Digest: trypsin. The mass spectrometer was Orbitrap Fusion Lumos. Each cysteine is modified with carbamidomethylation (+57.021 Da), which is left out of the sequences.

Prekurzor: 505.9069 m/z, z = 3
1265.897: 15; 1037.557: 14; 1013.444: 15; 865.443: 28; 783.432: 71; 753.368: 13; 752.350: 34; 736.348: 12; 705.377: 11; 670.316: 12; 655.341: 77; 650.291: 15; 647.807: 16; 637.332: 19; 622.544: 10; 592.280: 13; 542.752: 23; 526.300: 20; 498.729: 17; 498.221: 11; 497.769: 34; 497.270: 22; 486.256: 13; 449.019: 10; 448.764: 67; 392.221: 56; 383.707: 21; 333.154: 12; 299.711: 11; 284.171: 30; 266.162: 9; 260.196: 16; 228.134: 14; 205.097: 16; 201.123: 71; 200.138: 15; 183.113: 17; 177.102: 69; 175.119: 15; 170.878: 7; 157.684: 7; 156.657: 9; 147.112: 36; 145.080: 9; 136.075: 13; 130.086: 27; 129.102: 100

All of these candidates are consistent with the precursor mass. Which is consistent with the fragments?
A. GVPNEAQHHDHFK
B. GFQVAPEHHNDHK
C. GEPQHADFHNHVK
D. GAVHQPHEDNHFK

Answer: B

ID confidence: 99%
Fragment annotation:
  129.102 y1-H2O
  177.102 a2
  147.112 y1
  284.171 y2
  130.086 y1-NH3
  542.752 y9++
  205.097 b2
  647.807 y11-NH3++
  650.291 y5
  1013.444 y8
  592.280 y10++
  333.154 b3
  498.221 y8-H2O++
  266.162 y2-H2O